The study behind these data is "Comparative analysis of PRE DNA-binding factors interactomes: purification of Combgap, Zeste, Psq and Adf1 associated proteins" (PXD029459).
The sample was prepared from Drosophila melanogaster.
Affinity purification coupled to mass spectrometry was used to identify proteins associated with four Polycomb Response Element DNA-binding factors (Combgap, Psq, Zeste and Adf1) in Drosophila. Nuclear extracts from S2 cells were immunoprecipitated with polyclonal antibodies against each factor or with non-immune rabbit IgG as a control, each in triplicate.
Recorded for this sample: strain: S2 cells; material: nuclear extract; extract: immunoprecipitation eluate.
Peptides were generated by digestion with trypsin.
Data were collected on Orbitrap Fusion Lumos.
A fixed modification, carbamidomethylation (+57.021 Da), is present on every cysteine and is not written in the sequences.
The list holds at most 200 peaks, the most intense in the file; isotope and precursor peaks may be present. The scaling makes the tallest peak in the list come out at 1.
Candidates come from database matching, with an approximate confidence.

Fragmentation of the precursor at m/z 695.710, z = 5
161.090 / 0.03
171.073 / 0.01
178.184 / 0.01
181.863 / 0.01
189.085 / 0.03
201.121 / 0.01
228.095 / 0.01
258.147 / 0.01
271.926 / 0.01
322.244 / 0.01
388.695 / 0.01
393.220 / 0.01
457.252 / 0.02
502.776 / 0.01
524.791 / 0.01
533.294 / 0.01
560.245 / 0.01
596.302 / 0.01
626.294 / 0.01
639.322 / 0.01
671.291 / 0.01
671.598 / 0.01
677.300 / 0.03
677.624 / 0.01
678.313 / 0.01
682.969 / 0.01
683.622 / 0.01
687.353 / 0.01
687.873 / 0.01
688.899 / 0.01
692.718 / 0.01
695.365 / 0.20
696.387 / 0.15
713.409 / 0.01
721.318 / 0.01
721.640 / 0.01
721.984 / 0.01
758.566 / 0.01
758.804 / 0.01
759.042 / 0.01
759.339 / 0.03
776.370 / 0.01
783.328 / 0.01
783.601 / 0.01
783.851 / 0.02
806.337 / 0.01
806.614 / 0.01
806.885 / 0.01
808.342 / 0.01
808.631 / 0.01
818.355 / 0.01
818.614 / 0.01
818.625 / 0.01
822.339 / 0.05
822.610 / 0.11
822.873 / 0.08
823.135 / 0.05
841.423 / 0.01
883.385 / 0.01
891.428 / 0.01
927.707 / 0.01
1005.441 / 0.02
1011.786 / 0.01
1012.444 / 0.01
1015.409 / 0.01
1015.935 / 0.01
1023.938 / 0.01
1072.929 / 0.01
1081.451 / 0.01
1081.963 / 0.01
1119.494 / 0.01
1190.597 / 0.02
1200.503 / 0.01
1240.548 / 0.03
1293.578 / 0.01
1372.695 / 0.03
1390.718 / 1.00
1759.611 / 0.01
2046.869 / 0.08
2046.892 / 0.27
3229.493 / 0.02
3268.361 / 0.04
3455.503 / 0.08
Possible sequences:
1. STGVVHIDM[Oxidation]DELDPERQNESSNNDNEEKEK (prob. 0.60)
Neutral mass: 3473.514 Da
Fragment assignments:
- 161.09: a2+
- 171.07: b2-H2O+
- 189.09: b2+
- 228.10: b3-H2O+
- 258.15: y2-H2O+
- 388.70: y6++
- 533.29: y4+
- 560.25: y9++
- 682.97: y17+++
- 721.32: y18+++
- 759.34: y6-NH3+
- 776.37: y6+
- 927.71: y23+++
- 1005.44: y8+
- 1023.94: y17++
- 1072.93: y18-NH3++
- 1081.45: y18++
- 1119.49: y9+
- 1200.50: b11+
- 2046.89: y17+
- 3268.36: y28-H2O+